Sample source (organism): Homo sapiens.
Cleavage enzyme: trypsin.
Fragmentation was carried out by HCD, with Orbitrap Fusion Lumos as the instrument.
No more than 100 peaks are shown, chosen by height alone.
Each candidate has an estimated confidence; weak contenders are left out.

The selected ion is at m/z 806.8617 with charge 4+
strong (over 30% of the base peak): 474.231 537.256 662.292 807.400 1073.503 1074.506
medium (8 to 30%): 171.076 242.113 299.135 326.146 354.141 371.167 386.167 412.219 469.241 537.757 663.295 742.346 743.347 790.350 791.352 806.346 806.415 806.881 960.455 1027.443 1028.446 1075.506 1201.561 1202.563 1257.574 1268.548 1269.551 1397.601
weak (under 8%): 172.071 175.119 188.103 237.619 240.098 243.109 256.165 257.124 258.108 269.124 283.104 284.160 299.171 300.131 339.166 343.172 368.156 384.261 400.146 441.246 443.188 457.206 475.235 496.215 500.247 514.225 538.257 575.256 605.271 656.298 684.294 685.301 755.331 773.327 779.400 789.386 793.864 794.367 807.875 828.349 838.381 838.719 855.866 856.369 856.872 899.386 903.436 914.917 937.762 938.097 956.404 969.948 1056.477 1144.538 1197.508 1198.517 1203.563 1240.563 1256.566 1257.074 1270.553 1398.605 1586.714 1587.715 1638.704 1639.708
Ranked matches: {"GANGAP[+15.9949]GNDGAKGDAGAP[+15.9949]GAP[+15.9949]GSQGAP[+15.9949]GLQGMP[+15.9949]GER": "30%"}
Assignments: 171.076 -> internal P[+15.9949]G | 172.071 -> internal NG | 175.119 -> y1 | 237.619 -> y4++ | 240.098 -> internal P[+15.9949]GS-H2O | 242.113 -> internal GAP[+15.9949] | 243.109 -> b3 | 257.124 -> internal QGA | 258.108 -> internal P[+15.9949]GS | 283.104 -> b4-NH3 | 284.160 -> internal P[+15.9949]GL | 299.135 -> internal GAP[+15.9949]G | 299.171 -> internal GLQ | 300.131 -> b4 | 343.172 -> y3-H2O | 354.141 -> b5-NH3 | 371.167 -> b5 | 386.167 -> internal P[+15.9949]GSQ | 400.146 -> internal P[+15.9949]GND | 412.219 -> internal P[+15.9949]GLQ | 443.188 -> internal P[+15.9949]GSQG | 457.206 -> y4-NH3 | 469.241 -> internal P[+15.9949]GLQG | 474.231 -> y4 | 475.235 -> y4 iso1 | 514.225 -> internal P[+15.9949]GSQGA | 537.256 -> y10++ | 537.757 -> y10++ iso1 | 538.257 -> y10++ iso2 | 605.271 -> y5 | 662.292 -> y6 | 663.295 -> y6 iso1 | 773.327 -> y7-NH3 | 790.350 -> y7 | 791.352 -> y7 iso1 | 793.864 -> y16++ | 794.367 -> y16++ iso1 | 903.436 -> y8 | 960.455 -> y9 | 1056.477 -> y35+++ | 1073.503 -> y10 | 1074.506 -> y10 iso1 | 1075.506 -> y10 iso2 | 1144.538 -> y11 | 1201.561 -> y12 | 1202.563 -> y12 iso1 | 1203.563 -> y12 iso2 | 1397.601 -> b17 | 1398.605 -> b17 iso1 | 1586.714 -> y16 | 1587.715 -> y16 iso1 | 1638.704 -> b20 | 1639.708 -> b20 iso1